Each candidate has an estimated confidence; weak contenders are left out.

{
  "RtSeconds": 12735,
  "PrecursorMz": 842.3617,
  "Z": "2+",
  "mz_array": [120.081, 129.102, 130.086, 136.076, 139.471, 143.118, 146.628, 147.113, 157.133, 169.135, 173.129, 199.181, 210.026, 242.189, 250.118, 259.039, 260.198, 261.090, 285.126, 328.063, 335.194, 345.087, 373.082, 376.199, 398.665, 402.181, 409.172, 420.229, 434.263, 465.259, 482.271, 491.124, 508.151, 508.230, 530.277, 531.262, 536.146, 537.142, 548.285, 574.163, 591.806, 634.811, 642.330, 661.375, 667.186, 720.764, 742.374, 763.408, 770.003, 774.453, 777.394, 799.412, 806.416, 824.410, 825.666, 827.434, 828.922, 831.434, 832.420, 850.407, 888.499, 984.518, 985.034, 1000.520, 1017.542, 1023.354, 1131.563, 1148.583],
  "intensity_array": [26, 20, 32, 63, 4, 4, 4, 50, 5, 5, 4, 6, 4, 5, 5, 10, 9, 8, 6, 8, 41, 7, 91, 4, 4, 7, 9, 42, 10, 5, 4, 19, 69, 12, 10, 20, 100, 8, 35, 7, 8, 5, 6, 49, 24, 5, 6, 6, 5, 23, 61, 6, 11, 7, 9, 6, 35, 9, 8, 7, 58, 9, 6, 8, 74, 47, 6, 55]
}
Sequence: C[Pyro-carbamidomethyl]DNYMENLLQC[Carbamidomethyl]IK
Estimated probability: 0.75
Lower-ranked matches: -
Fragment matches: b4 (536.146), b3 (373.082), y8 (1017.542), a4 (508.151), imm. Y (136.076), y7 (888.499), y9 (1148.583), y1 (147.113), y5 (661.375), b8 (1023.354), y3 (420.229), y4 (548.285), y1-NH3 (130.086), b5 (667.186), y6 (774.453), y4-NH3 (531.262), y1-H2O (129.102), y4-H2O (530.277), b2 (259.039), y2 (260.198), y8-NH3 (1000.520), internal ME (261.090), internal LQC[Carbamidomethyl] (402.181), a3 (345.087), y9-NH3 (1131.563)

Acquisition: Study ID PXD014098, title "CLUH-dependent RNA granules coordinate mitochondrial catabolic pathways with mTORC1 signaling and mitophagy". Sample organism: Mus musculus. Proteins extracted in 4% SDS, acetone precipitated, reduced/alkylated, LysC/trypsin digested, SDB-RPS StageTip desalted; Easy nLC 1000 with 50 cm C18 column, 240 min gradient, Q Exactive Plus DDA top10 HCD; MaxQuant LFQ. Experimental condition: material: primary hepatocytes; genotype: liver-specific Cluh knockout. Enzyme: trypsin. Fragment ions were generated by HCD.